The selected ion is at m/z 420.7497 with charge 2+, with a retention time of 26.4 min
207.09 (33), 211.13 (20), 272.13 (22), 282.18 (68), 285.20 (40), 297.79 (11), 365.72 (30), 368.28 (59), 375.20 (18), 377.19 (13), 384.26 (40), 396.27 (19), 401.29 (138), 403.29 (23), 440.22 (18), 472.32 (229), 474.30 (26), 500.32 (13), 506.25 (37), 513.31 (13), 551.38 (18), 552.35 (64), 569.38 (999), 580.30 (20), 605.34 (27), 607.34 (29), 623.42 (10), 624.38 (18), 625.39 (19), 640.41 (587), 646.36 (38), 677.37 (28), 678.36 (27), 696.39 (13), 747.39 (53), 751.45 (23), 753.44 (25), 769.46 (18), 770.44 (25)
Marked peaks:
401.29	y3
472.32	y4
569.38	y5
285.20	y5++
640.41	y6
769.46	y7
272.13	b3
440.22	b5
384.26	y3-NH3
552.35	y5-NH3
751.45	y7-H2O
Likeliest peptide: AEAPALIR
Estimated confidence: firm, 99%
Explained intensity: 75%
Bond coverage: 5 of 7
Source protein: ABC-type multidrug transport system, ATPase component (CCNA_01335, A0A0H3C936)
Protein's organism: Caulobacter vibrioides
Measured neutral mass: 839.485 Da
Residues whose order the peaks leave open: L6-R8

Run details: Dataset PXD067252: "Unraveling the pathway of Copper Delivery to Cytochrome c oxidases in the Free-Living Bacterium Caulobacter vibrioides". Sample from Caulobacter vibrioides NA1000. The sample: strain: NA1000; material: whole cells. enzyme=trypsin. The instrument was timsTOF Pro.